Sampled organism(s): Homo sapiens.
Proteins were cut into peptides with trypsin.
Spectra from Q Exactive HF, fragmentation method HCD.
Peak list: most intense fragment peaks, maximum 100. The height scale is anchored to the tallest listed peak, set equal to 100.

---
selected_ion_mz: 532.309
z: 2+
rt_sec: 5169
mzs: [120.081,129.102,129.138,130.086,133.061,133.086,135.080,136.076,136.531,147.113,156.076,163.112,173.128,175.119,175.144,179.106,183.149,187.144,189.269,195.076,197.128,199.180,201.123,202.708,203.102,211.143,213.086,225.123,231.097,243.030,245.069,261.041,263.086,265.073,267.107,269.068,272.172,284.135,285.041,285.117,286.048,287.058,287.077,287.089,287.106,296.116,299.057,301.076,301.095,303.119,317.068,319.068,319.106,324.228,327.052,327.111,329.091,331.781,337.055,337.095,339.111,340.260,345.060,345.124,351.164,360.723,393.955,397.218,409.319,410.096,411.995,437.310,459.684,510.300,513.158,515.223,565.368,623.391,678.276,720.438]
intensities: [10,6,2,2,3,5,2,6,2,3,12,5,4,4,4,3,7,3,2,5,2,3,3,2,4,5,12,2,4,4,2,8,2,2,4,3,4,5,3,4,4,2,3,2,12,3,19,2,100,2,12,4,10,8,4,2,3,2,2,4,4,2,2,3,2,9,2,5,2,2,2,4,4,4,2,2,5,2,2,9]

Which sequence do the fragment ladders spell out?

For the precursor at m/z 532.309 in charge state 2+, the neutral mass is 1062.603 Da.

y ions in order from the C-terminus, measured from water plus a proton (19.018):
y1 156.076: +137.058 = H
y2 284.135: +128.059 = Q
y3 397.218: +113.083 = L/I
y4 510.300: +113.082 = L/I
y5 623.391: +113.091 = L/I
y6 720.438: +97.047 = P
From the last y ion to the whole peptide (MH+): 343.17 = an open gap

The steps fix <gap 343.17>PLLLQH, where a mass stands for residues that they leave open. I and L are not distinguished.

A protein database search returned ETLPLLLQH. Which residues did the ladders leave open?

Gap 343.17 -> ETL (343.174)
Total: 1062.607 Da calculated, 1062.603 Da from the precursor.

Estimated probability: 0.99
Peaks accounted for: 156.076: y1, 203.102: a2, 213.086: b2-H2O, 231.097: b2, 267.107: y2-NH3, 284.135: y2, 360.723: y6^2, 397.218: y3, 510.300: y4, 623.391: y5, 720.438: y6